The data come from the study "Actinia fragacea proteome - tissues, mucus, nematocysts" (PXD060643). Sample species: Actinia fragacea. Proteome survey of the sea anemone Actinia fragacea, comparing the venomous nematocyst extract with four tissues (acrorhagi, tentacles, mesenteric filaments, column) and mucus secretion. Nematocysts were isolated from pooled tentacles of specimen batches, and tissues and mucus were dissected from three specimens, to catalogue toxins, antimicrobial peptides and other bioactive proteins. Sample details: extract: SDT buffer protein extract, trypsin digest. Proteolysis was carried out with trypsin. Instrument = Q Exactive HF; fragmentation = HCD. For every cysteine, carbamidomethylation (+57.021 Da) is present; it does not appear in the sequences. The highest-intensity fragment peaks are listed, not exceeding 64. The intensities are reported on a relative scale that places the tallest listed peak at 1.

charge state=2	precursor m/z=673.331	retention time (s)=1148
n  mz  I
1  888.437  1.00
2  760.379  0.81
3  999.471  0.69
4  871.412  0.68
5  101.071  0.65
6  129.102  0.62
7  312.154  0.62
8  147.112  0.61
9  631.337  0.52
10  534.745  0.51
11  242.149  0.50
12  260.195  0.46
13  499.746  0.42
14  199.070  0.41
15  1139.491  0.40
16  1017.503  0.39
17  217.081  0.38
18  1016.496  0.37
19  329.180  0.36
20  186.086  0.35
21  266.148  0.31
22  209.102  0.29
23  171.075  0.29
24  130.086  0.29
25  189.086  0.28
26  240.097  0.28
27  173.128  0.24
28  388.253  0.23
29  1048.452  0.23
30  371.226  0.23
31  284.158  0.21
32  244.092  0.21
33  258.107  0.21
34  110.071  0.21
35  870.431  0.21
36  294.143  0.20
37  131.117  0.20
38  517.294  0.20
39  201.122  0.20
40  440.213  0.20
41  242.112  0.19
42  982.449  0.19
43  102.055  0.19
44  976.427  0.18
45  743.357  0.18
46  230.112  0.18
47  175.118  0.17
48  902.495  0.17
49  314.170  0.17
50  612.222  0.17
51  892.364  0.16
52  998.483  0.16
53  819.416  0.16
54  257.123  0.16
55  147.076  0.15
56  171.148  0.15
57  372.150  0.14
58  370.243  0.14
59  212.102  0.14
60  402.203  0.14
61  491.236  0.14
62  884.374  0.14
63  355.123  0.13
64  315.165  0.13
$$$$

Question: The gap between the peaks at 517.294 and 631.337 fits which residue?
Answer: The interval measures 114.043 and matches asparagine (N), residue mass 114.043.

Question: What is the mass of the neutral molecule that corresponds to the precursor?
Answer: The neutral mass is 1344.647 Da, from (m/z − 1.00728) × 2.

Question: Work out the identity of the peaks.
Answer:
| m/z | ion |
|---|---|
| 147.11 | y1 |
| 260.20 | y2 |
| 388.25 | y3 |
| 517.29 | y4 |
| 631.34 | y5 |
| 760.38 | y6 |
| 888.44 | y7 |
| 1016.50 | y8 |
| 217.08 | b2 |
| 129.10 | y1-H2O |
| 130.09 | y1-NH3 |
| 370.24 | y3-H2O |
| 371.23 | y3-NH3 |
| 743.36 | y6-NH3 |
| 870.43 | y7-H2O |
| 871.41 | y7-NH3 |
| 998.48 | y8-H2O |
| 999.47 | y8-NH3 |
| 499.75 | y8-H2O++ |
| 199.07 | b2-H2O |
| 312.15 | b3-H2O |
| 440.21 | b4-H2O |
| 102.06 | a1 |
| 189.09 | a2 |
| 173.13 | int(SL-CO) |
| 201.12 | int(SL) |
| 230.11 | int(QE-CO) |
| 240.10 | int(QE-H2O) |
| 242.15 | int(LQ) |
| 244.09 | int(EN) |
| 257.12 | int(QQ) |
| 258.11 | int(QE) |
| 329.18 | int(SLQ) |
| 372.15 | int(QEN) |
| 101.07 | immonium Q |
| 1017.50 | y8 isotope |

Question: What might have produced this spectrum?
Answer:
#1 ESLQQENEQLK - 0.99

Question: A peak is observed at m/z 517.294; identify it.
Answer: The identity of the m/z 517.294 peak is y4: the last 4 residues (EQLK), charge 1+.

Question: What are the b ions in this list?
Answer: b2.